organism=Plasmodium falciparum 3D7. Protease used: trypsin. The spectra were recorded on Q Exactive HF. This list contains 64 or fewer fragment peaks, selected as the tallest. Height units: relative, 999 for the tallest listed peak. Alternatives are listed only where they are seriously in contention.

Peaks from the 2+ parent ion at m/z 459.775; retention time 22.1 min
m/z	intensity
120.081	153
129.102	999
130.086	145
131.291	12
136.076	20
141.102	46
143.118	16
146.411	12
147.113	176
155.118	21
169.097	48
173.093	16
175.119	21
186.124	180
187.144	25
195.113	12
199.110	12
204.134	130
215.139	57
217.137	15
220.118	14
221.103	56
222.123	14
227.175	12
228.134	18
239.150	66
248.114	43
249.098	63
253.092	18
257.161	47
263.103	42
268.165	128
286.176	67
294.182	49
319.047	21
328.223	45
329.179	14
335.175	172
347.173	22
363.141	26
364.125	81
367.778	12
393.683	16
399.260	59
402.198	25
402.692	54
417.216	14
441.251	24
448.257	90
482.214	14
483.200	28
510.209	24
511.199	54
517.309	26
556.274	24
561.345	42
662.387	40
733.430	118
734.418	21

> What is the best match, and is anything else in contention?
GKATILMGK, 0.99

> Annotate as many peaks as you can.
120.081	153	?
129.102	999	y1-H2O
130.086	145	y1-NH3
131.291	12	?
136.076	20	?
141.102	46	?
143.118	16	?
146.411	12	?
147.113	176	y1
155.118	21	?
169.097	48	b2-NH3
173.093	16	?
175.119	21	?
186.124	180	b2
187.144	25	?
195.113	12	?
199.110	12	?
204.134	130	y2
215.139	57	?
217.137	15	?
220.118	14	?
221.103	56	?
222.123	14	?
227.175	12	?
228.134	18	?
239.150	66	b3-H2O
248.114	43	?
249.098	63	?
253.092	18	?
257.161	47	b3
263.103	42	?
268.165	128	internal-ATI-H2O
286.176	67	internal-ATI
294.182	49	?
319.047	21	?
328.223	45	internal-TIL
329.179	14	?
335.175	172	y3
347.173	22	?
363.141	26	?
364.125	81	?
367.778	12	?
393.683	16	?
399.260	59	internal-ATIL
402.198	25	?
402.692	54	?
417.216	14	?
441.251	24	?
448.257	90	y4
482.214	14	?
483.200	28	?
510.209	24	?
511.199	54	?
517.309	26	?
556.274	24	?
561.345	42	y5
662.387	40	y6
733.430	118	y7
734.418	21	?

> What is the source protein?
60S acidic ribosomal protein P0 (PF3D7_1130200, Q8II61), residues 49 to 57.

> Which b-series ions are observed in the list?
b2 and b3.

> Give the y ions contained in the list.
y1, y2, y3, y4, y5, y6 and y7.

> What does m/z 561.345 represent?
m/z 561.345 is y5: the last 5 residues (ILMGK), charge 1+.